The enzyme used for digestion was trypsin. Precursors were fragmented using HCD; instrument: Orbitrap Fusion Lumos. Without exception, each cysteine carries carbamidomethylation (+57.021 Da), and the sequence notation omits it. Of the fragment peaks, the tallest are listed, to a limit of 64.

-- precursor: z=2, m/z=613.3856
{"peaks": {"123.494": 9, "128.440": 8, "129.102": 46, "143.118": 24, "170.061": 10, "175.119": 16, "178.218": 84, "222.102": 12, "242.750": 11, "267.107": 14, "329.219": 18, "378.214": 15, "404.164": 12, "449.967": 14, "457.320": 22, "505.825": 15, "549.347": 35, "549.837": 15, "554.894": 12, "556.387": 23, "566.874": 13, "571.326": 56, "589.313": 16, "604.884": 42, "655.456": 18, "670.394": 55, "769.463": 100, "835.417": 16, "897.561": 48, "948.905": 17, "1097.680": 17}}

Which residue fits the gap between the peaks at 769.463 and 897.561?
Observed difference: 128.098. Matching residue: lysine (K). Residue mass: 128.095.

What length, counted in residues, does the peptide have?
11 residues.

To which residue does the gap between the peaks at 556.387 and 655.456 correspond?
Gap of 99.069 observed, consistent with residue mass 99.068 for valine (V).

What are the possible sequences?
KSLKVVPEGIR
Estimated probability: 99%
Close rivals: nothing close

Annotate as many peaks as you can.
175.119,y1
571.326,y5
670.394,y6
769.463,y7
897.561,y8
505.825,y9^2
1097.680,y10
549.347,y10^2
329.219,b3
457.320,b4
556.387,b5
655.456,b6
604.884,p-NH3^2

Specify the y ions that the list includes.
y1, y5, y6, y7, y8, y9 and y10.

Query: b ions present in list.
b3, b4, b5 and b6.

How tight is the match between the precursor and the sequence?
A theoretical m/z of 613.3850 puts the error at +1.0 ppm.